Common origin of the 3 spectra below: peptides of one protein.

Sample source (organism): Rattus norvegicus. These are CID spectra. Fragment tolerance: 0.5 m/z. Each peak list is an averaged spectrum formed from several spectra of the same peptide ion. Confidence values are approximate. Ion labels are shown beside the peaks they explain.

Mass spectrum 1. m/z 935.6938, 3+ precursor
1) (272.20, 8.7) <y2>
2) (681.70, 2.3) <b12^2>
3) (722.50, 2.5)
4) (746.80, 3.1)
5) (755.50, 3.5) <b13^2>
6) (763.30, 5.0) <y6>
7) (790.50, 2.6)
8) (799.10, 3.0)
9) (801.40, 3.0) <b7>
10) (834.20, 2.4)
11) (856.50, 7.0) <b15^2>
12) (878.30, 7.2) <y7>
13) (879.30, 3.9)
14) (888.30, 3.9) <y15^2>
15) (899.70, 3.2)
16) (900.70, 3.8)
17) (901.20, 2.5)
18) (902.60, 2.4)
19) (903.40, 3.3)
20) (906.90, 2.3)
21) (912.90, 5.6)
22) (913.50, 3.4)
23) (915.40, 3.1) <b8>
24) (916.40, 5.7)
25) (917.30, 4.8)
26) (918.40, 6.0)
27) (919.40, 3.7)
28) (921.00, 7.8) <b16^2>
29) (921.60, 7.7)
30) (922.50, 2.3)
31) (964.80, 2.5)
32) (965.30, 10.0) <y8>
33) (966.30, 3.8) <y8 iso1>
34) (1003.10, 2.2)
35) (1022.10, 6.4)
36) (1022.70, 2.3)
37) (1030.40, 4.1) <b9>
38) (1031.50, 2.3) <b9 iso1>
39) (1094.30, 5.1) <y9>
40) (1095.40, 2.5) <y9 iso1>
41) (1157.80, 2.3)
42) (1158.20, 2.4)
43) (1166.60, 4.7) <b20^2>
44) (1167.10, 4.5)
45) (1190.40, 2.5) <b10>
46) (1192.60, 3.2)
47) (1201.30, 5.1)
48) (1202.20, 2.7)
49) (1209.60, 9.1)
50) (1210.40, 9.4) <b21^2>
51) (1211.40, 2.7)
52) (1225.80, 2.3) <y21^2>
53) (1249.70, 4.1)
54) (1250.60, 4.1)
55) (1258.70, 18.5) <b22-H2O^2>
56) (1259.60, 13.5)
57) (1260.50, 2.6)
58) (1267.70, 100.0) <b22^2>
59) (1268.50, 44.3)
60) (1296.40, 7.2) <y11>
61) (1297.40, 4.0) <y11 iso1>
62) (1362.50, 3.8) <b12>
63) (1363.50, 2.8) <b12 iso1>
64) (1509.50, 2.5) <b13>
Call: KLLC(cam)NGDNDC(cam)GDFSDESDC(cam)ESDPR [99%]

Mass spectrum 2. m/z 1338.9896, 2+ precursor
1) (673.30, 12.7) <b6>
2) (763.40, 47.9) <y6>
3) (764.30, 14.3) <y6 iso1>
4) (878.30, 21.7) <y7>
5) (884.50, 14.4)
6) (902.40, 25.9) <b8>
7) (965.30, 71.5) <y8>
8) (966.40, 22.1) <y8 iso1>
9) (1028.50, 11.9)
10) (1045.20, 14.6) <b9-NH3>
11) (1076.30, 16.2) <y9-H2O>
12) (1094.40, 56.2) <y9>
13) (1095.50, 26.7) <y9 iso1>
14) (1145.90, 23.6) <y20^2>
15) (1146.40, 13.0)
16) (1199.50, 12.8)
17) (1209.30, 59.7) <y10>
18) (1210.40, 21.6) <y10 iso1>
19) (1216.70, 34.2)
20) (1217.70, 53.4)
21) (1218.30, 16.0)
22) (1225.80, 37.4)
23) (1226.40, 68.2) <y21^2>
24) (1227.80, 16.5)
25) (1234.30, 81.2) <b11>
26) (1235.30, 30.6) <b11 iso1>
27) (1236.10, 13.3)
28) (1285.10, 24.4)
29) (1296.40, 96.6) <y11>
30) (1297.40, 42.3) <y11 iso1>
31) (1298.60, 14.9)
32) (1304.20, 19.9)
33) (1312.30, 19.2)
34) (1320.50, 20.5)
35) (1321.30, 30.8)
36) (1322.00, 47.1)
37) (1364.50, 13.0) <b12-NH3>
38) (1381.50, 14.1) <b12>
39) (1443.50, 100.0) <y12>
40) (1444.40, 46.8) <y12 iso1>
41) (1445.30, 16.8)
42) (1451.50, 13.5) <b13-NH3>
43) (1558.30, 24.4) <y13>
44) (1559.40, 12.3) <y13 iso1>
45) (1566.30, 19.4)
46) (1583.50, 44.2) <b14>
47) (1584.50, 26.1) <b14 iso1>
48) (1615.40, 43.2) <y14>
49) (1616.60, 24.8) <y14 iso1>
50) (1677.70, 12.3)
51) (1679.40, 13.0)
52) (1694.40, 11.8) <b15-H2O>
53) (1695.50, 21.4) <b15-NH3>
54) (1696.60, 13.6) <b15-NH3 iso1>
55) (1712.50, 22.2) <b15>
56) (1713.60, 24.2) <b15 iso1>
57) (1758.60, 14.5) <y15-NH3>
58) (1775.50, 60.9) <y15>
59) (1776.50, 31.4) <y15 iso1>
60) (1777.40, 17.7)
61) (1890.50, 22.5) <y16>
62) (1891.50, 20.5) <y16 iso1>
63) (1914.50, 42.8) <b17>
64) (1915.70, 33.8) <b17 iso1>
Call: LLC(cam)NGDNDC(cam)GDFSDESDC(cam)ESDPR [99%]

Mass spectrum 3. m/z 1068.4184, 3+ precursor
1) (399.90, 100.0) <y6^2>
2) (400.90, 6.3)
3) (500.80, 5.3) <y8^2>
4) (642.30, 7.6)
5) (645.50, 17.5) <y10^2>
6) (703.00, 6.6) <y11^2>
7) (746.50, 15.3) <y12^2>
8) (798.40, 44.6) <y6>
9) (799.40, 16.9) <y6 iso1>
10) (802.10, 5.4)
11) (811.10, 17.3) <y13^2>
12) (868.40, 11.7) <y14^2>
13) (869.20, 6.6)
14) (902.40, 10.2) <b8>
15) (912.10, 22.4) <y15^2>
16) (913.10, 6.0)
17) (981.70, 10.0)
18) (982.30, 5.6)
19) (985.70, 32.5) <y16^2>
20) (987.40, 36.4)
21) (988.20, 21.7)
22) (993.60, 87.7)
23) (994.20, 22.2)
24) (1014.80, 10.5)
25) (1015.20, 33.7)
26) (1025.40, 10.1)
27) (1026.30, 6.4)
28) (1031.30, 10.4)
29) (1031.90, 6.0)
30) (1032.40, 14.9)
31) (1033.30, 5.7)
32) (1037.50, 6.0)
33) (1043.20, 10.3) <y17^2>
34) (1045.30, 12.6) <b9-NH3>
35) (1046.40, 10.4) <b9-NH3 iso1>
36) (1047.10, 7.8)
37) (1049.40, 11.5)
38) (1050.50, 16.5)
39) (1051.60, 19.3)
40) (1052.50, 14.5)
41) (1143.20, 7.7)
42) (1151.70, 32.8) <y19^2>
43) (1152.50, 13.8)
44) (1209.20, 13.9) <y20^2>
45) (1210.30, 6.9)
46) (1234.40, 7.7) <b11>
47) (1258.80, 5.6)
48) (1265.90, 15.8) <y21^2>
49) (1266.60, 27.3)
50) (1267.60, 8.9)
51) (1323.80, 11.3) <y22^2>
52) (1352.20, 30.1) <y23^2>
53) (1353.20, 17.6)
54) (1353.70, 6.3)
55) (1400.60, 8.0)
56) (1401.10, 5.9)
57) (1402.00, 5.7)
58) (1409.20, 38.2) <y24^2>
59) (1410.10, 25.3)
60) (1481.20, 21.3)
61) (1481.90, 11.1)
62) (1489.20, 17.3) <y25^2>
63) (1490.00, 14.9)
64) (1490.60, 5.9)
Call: LLC(cam)NGDNDC(cam)GDFSDESDC(cam)ESDPRLPC(cam)R [99%]

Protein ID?
Complement component C9 (C9, Q62930).

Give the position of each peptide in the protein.
KLLCNGDNDCGDFSDESDCESDPR (114-137), LLCNGDNDCGDFSDESDCESDPR (115-137), LLCNGDNDCGDFSDESDCESDPRLPCR (115-141).

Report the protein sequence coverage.
28/554 residues (5%).